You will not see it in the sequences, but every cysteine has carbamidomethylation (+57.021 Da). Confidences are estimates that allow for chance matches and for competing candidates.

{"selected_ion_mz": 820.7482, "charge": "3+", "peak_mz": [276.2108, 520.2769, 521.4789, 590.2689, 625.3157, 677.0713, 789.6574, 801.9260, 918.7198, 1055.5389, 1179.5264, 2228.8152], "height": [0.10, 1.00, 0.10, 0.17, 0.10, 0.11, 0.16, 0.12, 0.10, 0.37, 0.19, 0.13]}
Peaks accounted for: 520.2769 -> y_4, 590.2689 -> b_10++, 1055.5389 -> y_9, 1179.5264 -> b_10
First choice: YKLSDNDTQNIITTYAVPEFK (prob. 60%)
Precursor neutral mass: 2459.223 Da

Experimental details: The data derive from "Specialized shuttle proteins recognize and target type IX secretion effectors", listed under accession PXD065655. The sample material stems from Flavobacterium johnsoniae. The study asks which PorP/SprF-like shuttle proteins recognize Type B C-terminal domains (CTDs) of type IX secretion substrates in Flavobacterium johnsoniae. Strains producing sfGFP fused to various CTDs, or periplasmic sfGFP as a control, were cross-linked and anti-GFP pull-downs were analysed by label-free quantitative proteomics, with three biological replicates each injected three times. Recorded for this sample: strain: CJ1827 (streptomycin-resistant derivative of ATCC 17061); material: cell lysate; medium: Casitone Yeast Extract (CYE); extract: anti-GFP co-immunoprecipitation after DSSO cross-linking. The proteins had been digested by trypsin. The instrument used was Q Exactive Plus. The software merged each recognised isotope cluster into one peak at charge 1.